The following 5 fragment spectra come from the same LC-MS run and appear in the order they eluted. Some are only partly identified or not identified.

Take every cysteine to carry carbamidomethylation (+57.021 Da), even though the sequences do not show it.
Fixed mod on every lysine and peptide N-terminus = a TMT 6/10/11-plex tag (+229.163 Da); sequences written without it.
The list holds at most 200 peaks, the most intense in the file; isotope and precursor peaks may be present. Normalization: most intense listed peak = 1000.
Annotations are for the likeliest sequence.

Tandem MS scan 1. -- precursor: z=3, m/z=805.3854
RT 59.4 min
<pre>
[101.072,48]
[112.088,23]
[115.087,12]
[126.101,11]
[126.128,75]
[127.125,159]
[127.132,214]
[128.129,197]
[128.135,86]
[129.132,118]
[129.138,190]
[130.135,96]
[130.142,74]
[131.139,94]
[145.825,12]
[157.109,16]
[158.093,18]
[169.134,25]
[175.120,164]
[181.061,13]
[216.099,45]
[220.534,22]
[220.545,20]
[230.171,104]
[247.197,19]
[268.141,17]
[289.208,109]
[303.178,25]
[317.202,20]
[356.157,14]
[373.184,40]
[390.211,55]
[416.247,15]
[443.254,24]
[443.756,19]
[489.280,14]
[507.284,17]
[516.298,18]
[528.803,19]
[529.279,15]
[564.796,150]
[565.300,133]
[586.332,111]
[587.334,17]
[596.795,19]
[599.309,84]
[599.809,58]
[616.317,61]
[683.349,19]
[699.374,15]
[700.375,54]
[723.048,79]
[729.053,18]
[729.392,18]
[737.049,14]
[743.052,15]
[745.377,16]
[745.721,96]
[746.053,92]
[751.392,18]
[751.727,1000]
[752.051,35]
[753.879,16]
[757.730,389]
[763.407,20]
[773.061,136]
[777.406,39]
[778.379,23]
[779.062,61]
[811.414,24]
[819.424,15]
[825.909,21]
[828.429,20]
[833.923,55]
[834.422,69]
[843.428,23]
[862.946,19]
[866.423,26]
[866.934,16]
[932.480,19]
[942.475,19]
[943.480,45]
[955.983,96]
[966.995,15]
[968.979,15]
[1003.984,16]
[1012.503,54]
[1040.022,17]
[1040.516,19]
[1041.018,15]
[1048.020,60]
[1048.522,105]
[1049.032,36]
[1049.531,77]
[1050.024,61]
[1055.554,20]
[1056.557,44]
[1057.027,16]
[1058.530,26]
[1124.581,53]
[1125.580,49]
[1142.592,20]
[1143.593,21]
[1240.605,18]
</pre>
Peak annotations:
y1 +R: 175.120
y2 +Q: 303.178
y3 +S: 390.211
y4 +V: 489.280
y5 +P: 586.332
y6 +N: 700.375
y7 +Q: 828.429
y8 +N: 942.475
y9 +L: 1055.554
b1 +S: 317.202
b8++: 596.795
y1-H2O: 157.109
y1-NH3: 158.093
y3-NH3: 373.184
y6-NH3: 683.349
y7-NH3: 811.414
y10-H3PO4: 1124.581
b3-CH4SO: 529.279
b4-CH4SO: 616.317
b6-NH3: 932.480
a1: 289.208
Q immonium: 101.072
R-NH3 immonium: 112.088
cleaved tag: 230.171
tag reporter: 126.128
tag reporter: 127.125
tag reporter: 127.132
tag reporter: 128.129
tag reporter: 128.135
tag reporter: 129.132
tag reporter: 129.138
tag reporter: 130.135
tag reporter: 130.142
tag reporter: 131.139
y5 iso1: 587.334
y10-H3PO4 iso1: 1125.580
Peptide call: SM(ox)ESLRQDS(ph)LNQNPVSQR
Match probability: 0.90
Other possibilities: SM(ox)ES(ph)LRQDSLNQNPVSQR - 0.05
The peaks do not settle the modification site.
PTMs: oxidation on M2 and phosphorylation on S9
Formula: C91[13C]4H162N30[15N]O38PS
Calculated monoisotopic mass: 2413.1260 Da
Order taken from the database: M2-D8

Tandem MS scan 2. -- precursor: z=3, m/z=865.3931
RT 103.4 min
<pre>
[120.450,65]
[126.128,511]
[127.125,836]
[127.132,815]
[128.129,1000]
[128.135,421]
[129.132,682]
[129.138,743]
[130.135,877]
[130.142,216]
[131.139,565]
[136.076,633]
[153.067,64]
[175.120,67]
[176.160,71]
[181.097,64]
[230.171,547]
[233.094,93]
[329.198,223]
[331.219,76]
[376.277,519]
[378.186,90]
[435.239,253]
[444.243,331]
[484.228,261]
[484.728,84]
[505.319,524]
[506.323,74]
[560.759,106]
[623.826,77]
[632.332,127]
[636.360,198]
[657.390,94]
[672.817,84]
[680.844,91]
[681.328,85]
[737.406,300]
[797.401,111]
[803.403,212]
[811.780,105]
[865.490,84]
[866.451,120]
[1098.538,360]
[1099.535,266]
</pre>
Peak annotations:
y1 +K: 376.277
y2 +E: 505.319
b1 +T: 331.219
b4++ +TRS(ph): 378.186
b6++ +PD: 484.228
b4-H3PO4: 657.390
b4-H3PO4++: 329.198
b6-H3PO4++: 435.239
Y immonium: 136.076
cleaved tag: 230.171
tag reporter: 126.128
tag reporter: 127.125
tag reporter: 127.132
tag reporter: 128.129
tag reporter: 128.135
tag reporter: 129.132
tag reporter: 129.138
tag reporter: 130.135
tag reporter: 130.142
tag reporter: 131.139
b6++ iso1: 484.728
y2 iso1: 506.323
Peptide call: TTRS(ph)PDTSAYCYETM(ox)EK
Match probability: 0.85
Other possibilities: anything else - 0.15
PTMs: phosphorylation on S4 and oxidation on M15
Formula: C100[13C]8H171N24[15N]2O41PS2
Calculated monoisotopic mass: 2593.1483 Da
Order taken from the database: T2-S4, P5-D6, T7-M15

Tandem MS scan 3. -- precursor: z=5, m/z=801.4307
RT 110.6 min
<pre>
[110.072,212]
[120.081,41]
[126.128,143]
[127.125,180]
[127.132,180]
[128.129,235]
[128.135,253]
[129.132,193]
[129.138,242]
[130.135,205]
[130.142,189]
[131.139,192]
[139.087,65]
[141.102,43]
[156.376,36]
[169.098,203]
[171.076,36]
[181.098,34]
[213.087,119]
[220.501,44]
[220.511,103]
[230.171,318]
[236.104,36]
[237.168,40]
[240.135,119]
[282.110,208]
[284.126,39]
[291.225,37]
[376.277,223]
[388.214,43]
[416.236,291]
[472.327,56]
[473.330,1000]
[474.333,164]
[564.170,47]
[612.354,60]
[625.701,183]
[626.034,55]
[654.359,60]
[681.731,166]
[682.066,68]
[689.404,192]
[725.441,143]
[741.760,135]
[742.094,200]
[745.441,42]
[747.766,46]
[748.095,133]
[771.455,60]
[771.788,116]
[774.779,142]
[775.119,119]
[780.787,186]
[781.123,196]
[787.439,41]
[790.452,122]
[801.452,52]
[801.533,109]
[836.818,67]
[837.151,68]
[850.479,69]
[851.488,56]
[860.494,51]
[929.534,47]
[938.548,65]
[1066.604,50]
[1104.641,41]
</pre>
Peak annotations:
y1 +K: 376.277
y2 +P: 473.330
y2++: 237.168
y4 +SE: 689.404
y5 +T: 790.452
b2 +AD: 416.236
b4 +PV: 612.354
b5 +L: 725.441
b8 +LNN: 1066.604
b13+++: 625.701
b15+++ +PA: 681.731
b17+++ +PT: 747.766
b18+++ +V: 780.787
b20+++ +PA: 836.818
b21+++ +A: 860.494
b13-NH3++: 929.534
internal PA-CO: 141.102
internal PA: 169.098
internal DP: 213.087
internal PAA: 240.135
internal PDA: 284.126
internal PSS(ph)PD: 564.170
H immonium: 110.072
cleaved tag: 230.171
tag reporter: 126.128
tag reporter: 127.125
tag reporter: 127.132
tag reporter: 128.129
tag reporter: 128.135
tag reporter: 129.132
tag reporter: 129.138
tag reporter: 130.135
tag reporter: 130.142
tag reporter: 131.139
y2 iso1: 474.333
b13+++ iso1: 626.034
b15+++ iso1: 682.066
b18+++ iso1: 781.123
b20+++ iso1: 837.151
Peptide call: ADPVLLNNHSNLKPAPTVPAAPSS(ph)PDATSEPK
Match probability: 0.50
Other possibilities: ADPVLLNNHS(ph)NLKPAPTVPAAPSSPDATSEPK - 0.15; ADPVLLNNHSNLKPAPTVPAAPS(ph)SPDATSEPK - 0.15; ADPVLLNNHSNLKPAPT(ph)VPAAPSSPDATSEPK - 0.05
The peaks do not settle the modification site.

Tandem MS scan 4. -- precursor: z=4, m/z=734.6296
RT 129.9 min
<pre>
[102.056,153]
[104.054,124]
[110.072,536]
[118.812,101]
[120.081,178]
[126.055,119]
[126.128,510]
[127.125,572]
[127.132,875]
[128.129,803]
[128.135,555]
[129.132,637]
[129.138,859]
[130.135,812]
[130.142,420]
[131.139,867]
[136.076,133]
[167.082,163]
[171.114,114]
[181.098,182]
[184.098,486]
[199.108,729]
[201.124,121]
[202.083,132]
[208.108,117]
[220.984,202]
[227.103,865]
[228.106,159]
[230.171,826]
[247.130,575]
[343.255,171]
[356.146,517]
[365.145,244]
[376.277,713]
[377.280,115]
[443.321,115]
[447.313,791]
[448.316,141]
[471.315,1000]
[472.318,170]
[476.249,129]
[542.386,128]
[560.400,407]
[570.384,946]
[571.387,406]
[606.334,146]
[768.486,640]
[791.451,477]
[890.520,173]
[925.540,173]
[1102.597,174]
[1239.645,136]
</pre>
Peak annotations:
y1 +K: 376.277
y2 +A: 447.313
y3 +L: 560.400
b1 +L: 343.255
b2 +Q: 471.315
b3 +V: 570.384
b5 +PT: 768.486
a2: 443.321
a3: 542.386
internal PEE: 356.146
E immonium: 102.056
M immonium: 104.054
cleaved tag: 230.171
tag reporter: 126.128
tag reporter: 127.125
tag reporter: 127.132
tag reporter: 128.129
tag reporter: 128.135
tag reporter: 129.132
tag reporter: 129.138
tag reporter: 130.135
tag reporter: 130.142
tag reporter: 131.139
y1 iso1: 377.280
y2 iso1: 448.316
b2 iso1: 472.318
b3 iso1: 571.387
Peptide call: LQVPTPEEMSNLT(ph)PESSPELAK
Match probability: 0.30
Other possibilities: LQVPTPEEMSNLTPESS(ph)PELAK - 0.25; LQVPTPEEMS(ph)NLTPESSPELAK - 0.15; LQVPTPEEMSNLTPES(ph)SPELAK - 0.10; anything else - 0.20
The peaks do not settle the modification site.

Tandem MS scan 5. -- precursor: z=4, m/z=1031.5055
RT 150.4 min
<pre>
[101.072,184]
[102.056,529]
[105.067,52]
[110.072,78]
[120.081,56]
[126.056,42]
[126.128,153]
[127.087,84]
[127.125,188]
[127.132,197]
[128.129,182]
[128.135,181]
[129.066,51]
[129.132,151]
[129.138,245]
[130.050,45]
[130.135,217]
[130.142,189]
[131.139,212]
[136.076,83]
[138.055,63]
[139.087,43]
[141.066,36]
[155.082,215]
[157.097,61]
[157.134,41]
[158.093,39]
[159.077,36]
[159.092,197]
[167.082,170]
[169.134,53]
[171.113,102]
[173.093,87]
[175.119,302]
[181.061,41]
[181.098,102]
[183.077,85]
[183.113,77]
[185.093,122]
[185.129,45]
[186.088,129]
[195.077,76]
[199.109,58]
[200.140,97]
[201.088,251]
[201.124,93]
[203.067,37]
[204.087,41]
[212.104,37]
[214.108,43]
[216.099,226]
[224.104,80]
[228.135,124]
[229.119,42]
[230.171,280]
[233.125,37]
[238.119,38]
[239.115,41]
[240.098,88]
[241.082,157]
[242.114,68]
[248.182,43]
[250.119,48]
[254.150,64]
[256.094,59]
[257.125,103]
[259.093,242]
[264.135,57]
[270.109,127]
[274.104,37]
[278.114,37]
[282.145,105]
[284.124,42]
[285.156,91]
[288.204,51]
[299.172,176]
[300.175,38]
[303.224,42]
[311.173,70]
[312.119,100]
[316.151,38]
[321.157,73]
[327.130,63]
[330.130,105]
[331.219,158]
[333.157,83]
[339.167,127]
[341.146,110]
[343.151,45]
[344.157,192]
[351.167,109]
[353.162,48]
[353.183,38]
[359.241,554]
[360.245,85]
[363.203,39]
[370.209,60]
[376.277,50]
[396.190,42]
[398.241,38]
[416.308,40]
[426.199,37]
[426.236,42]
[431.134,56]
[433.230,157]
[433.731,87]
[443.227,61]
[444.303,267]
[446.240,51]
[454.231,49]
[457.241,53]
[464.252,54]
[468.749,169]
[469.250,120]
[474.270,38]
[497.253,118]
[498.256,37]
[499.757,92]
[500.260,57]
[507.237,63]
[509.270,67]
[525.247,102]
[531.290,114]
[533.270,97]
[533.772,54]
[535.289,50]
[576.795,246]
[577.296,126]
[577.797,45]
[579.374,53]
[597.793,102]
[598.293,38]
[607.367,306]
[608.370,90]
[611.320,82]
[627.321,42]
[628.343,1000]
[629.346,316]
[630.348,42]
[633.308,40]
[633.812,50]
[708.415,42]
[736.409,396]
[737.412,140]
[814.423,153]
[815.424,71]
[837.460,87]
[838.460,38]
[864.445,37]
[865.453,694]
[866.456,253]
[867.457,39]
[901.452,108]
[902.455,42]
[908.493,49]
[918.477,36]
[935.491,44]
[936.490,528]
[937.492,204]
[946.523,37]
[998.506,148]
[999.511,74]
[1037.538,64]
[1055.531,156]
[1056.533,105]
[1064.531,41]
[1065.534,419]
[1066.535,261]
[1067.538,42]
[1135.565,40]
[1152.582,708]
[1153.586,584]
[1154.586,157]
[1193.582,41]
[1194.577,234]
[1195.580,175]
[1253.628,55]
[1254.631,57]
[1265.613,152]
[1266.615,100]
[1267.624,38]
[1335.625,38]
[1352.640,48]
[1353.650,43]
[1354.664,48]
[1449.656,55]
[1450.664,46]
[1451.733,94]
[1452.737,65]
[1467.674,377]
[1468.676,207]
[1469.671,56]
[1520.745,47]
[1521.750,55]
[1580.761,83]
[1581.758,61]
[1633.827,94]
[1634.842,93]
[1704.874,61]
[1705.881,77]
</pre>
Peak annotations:
y1 +R: 175.119
y2 +L: 288.204
y3 +A: 359.241
y4 +D: 474.270
y5 +G: 531.290
y6 +P: 628.343
y7 +W: 814.423
y8 +S: 901.452
y9 +P: 998.506
y9++: 499.757
y10 +G: 1055.531
y11 +P: 1152.582
y11++: 576.795
y12 +T: 1253.628
y12++: 627.321
y14 +PT: 1451.733
b1 +T: 331.219
b2 +L: 444.303
b3 +Y: 607.367
b4 +E: 736.409
b5 +E: 865.453
b6 +A: 936.490
b7 +E: 1065.534
b8 +E: 1194.577
b9 +A: 1265.613
b10 +S: 1352.640
b11 +D: 1467.674
b12 +I: 1580.761
y1-NH3: 158.093
y4-NH3: 457.241
y6-NH3: 611.320
y11-NH3: 1135.565
y15-H3PO4: 1520.745
y16-H3PO4: 1633.827
y17-H3PO4: 1704.874
b6-H2O: 918.477
b11-H2O: 1449.656
a1: 303.224
a2: 416.308
a3: 579.374
a4: 708.415
a5: 837.460
a6: 908.493
a7: 1037.538
internal PG-CO: 127.087
internal AS-H2O: 141.066
internal PG: 155.082
internal PS-CO: 157.097
internal LA-CO: 157.134
internal AS: 159.077
internal PS-H2O: 167.082
internal VA: 171.113
internal EA-CO: 173.093
internal PT-H2O: 181.098
internal EA-H2O: 183.077
internal IS-H2O: 183.113
internal PS: 185.093
internal LA: 185.129
internal AN: 186.088
internal PT: 199.109
internal QV-CO: 200.140
internal EA: 201.088
internal IS: 201.124
internal SD: 203.067
internal SQ: 216.099
internal GPS-H2O: 224.104
internal QV: 228.135
internal DI: 229.119
internal EE-H2O: 241.082
internal GPS: 242.114
internal ASD-H2O: 256.094
internal QQ: 257.125
internal EE: 259.093
internal PGD: 270.109
internal ASD: 274.104
internal VAN: 285.156
internal QVA: 299.172
internal EEA-H2O: 312.119
internal SDI: 316.151
internal EEA: 330.130
internal PGPS: 339.167
internal PGDA: 341.146
internal SQQ: 344.157
internal TPGP: 353.183
internal ANLA: 370.209
internal VANL: 398.241
internal SQQV: 443.227
internal PTTPG: 454.231
internal PGPSW: 525.247
Q immonium: 101.072
E immonium: 102.056
Y immonium: 136.076
W immonium: 159.092
cleaved tag: 230.171
tag reporter: 126.128
tag reporter: 127.125
tag reporter: 127.132
tag reporter: 128.129
tag reporter: 128.135
tag reporter: 129.132
tag reporter: 129.138
tag reporter: 130.135
tag reporter: 130.142
tag reporter: 131.139
internal QVA iso1: 300.175
y3 iso1: 360.245
y9++ iso1: 500.260
y11++ iso1: 577.296
y11++ iso2: 577.797
b3 iso1: 608.370
y6 iso1: 629.346
y6 iso2: 630.348
b4 iso1: 737.412
y7 iso1: 815.424
a5 iso1: 838.460
b5 iso1: 866.456
b5 iso2: 867.457
y8 iso1: 902.455
b6 iso1: 937.492
y9 iso1: 999.511
y10 iso1: 1056.533
b7 iso1: 1066.535
b7 iso2: 1067.538
y11 iso1: 1153.586
y11 iso2: 1154.586
b8 iso1: 1195.580
y12 iso1: 1254.631
b9 iso1: 1266.615
b9 iso2: 1267.624
b10 iso1: 1353.650
b10 iso2: 1354.664
b11-H2O iso1: 1450.664
y14 iso1: 1452.737
b11 iso1: 1468.676
b11 iso2: 1469.671
y15-H3PO4 iso1: 1521.750
b12 iso1: 1581.758
y16-H3PO4 iso1: 1634.842
y17-H3PO4 iso1: 1705.881
Peptide call: TLYEEAEEASDISQQVANLAIS(ph)PTTPGPSWPGDALR
Match probability: 0.90
Other possibilities: TLYEEAEEASDIS(ph)QQVANLAISPTTPGPSWPGDALR - 0.05
The peaks do not settle the modification site.
PTMs: phosphorylation on S22
Formula: C174[13C]4H278N44[15N]O65P
Calculated monoisotopic mass: 4121.9674 Da
Order taken from the database: S13-S22, P23-T24

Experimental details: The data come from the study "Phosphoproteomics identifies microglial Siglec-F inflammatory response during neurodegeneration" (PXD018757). In terms of species, the sample is from Mus musculus. Urea lysis, trypsin digestion, TMT 6/10-plex labelling, pTyr IP plus IMAC, pSer/pThr motif IP, high-pH fractionation, Fe-NTA; nanoLC-MS/MS on Q Exactive Plus/HF-X Orbitrap, HCD. Experimental condition: method: TMT labelled, phosphopeptide enrichment, LC-MS/MS. Peptides were generated by digestion with trypsin. Fragmentation was done with HCD.